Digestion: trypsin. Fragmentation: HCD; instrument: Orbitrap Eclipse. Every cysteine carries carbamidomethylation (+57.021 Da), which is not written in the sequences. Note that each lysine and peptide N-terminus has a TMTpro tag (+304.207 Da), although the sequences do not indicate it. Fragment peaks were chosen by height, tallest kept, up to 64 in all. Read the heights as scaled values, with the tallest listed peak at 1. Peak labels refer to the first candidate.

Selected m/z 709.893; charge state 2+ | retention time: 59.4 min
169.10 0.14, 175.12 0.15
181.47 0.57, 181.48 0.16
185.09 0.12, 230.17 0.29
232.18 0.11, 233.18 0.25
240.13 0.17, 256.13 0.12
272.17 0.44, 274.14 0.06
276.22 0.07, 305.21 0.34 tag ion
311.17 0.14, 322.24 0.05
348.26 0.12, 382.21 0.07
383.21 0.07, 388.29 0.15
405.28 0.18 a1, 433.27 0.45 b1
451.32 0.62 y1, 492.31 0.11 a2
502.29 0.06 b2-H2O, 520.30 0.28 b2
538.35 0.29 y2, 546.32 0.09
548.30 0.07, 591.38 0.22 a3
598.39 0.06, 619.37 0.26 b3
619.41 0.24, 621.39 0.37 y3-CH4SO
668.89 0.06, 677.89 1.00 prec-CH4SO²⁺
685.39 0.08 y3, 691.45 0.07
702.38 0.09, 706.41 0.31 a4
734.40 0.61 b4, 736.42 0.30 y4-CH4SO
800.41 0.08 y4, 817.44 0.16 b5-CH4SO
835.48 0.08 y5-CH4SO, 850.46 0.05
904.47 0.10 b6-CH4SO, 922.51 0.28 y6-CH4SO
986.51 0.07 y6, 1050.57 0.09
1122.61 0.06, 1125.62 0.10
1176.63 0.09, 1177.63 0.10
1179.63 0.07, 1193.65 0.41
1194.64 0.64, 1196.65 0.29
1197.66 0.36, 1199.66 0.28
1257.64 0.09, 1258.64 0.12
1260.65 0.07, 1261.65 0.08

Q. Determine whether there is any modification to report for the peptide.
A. Yes, the peptide is modified: oxidation on M5.

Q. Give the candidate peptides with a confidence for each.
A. QSVDM(+15.99)SK - 0.99

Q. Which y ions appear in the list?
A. y1, y2, y3, y4 and y6.

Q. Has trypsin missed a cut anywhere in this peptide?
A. None.

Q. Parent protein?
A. Adrenodoxin, mitochondrial (Fdx1, P46656, Mus musculus), residues 180 to 186.

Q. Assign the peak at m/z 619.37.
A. The peak at m/z 619.37 is assigned to b3, which represents the first 3 residues (QSV), charge 1+.